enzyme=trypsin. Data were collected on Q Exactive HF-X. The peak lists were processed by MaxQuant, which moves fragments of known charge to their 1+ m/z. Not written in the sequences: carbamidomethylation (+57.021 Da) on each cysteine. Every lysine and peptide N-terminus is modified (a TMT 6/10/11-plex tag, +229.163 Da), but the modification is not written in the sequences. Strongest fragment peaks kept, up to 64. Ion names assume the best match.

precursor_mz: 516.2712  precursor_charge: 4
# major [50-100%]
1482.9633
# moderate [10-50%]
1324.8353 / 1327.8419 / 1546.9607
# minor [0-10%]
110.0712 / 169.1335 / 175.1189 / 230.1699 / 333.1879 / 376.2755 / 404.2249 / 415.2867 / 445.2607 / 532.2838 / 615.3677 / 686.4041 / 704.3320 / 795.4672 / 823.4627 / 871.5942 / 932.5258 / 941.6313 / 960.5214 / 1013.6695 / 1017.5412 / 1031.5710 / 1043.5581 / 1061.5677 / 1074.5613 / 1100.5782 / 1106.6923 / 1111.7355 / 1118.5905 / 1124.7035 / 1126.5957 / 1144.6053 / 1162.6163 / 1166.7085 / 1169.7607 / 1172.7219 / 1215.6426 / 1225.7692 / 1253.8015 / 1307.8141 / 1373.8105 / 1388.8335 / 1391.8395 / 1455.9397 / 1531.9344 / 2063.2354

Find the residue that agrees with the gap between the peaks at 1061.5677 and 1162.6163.
The gap equals 101.0486 and corresponds to threonine (T), which has a residue mass of 101.0477.

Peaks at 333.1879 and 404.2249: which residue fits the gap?
Difference 71.0370, in line with alanine (A) (residue mass 71.0371).

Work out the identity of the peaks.
y1 +R = 175.1189; y3 +GT = 333.1879; y4 +A = 404.2249; y6 +GA = 532.2838; y8 +GD = 704.3320; b2 +SQ = 445.2607; b4 +LG = 615.3677; b5 +A = 686.4041; b6 +H = 823.4627; b7 +H = 960.5214; b8 +T = 1061.5677; b9 +T = 1162.6163; b8-H2O = 1043.5581; b9-H2O = 1144.6053; a6 = 795.4672; a7 = 932.5258; Imm-H = 110.0712; whole tag = 230.1699

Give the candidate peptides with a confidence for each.
SQLGAHHTTPVGDGAAGTR (almost certain)